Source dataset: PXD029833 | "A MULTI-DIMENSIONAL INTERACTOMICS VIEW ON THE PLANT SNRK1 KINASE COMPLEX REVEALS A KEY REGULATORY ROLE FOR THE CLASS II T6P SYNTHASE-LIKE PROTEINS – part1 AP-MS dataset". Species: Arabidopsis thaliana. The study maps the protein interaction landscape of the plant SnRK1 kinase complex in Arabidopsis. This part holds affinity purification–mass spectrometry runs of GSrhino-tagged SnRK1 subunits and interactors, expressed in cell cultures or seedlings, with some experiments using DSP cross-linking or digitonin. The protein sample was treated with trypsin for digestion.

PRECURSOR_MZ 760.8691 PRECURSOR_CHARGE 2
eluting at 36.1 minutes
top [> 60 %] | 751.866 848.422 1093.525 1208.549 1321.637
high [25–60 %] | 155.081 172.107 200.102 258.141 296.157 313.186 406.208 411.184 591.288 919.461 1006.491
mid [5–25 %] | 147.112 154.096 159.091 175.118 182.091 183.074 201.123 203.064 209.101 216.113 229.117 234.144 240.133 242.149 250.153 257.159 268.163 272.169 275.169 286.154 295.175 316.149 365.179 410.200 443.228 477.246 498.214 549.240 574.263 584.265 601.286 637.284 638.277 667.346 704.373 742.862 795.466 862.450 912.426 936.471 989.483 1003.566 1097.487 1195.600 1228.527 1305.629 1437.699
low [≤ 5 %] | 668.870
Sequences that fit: {"QALDSSASGLNAMQK": 0.99}
Mods: none
Chemical formula: C61H105N19O24S
Mass error: -4.2 ppm
Intensity explained: 76%
Bond coverage: 12 of 14
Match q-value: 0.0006
Precursor neutral mass: 1519.724 Da
Order not fixed by the main ion series: Q1-A2, S8-G9
Peak annotations:
m/z 147.112: y1+ +K
m/z 275.169: y2+ +Q
m/z 406.208: y3+ +M
m/z 477.246: y4+ +A
m/z 591.288: y5+ +N
m/z 704.373: y6+ +L
m/z 848.422: y8+ +SG
m/z 919.461: y9+ +A
m/z 1006.491: y10+ +S
m/z 1093.525: y11+ +S
m/z 1208.549: y12+ +D
m/z 1321.637: y13+ +L
m/z 200.102: b2+ +QA
m/z 313.186: b3+ +L
m/z 257.159: y2-H2O+
m/z 258.141: y2-NH3+
m/z 574.263: y5-NH3+
m/z 182.091: b2-H2O+
m/z 183.074: b2-NH3+
m/z 295.175: b3-H2O+
m/z 296.157: b3-NH3+
m/z 410.200: b4-H2O+
m/z 411.184: b4-NH3+
m/z 498.214: b5-NH3+
m/z 584.265: b6-H2O+
m/z 172.107: a2+
m/z 751.866: parent-H2O++
m/z 201.123: internal LD-CO
m/z 203.064: internal DS
m/z 229.117: internal LD
m/z 316.149: internal LDS